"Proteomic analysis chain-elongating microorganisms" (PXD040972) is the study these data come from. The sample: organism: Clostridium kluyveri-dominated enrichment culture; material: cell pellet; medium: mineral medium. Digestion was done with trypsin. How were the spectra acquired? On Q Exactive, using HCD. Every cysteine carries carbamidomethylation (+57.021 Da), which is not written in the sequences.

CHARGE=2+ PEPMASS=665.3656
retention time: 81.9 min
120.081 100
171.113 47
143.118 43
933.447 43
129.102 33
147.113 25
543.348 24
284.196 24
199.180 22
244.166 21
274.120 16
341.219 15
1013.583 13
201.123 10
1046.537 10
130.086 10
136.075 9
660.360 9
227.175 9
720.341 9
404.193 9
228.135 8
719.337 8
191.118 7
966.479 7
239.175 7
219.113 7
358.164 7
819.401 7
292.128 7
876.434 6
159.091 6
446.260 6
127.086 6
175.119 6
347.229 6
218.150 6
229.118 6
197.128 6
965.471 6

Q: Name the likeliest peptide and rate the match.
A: AVLLGSEVDDLAK
Match confidence: high, 99%

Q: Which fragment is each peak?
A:
m/z 171.113: b2
m/z 143.118: a2
m/z 933.447: y9
m/z 129.102: y1-H2O
m/z 147.113: y1
m/z 284.196: b3
m/z 201.123: y2-NH3
m/z 1046.537: y10
m/z 130.086: y1-NH3
m/z 660.360: y6
m/z 876.434: y8
m/z 446.260: y4
m/z 218.150: y2

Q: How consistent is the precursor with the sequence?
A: Calc. m/z 665.3666, error -1.6 ppm.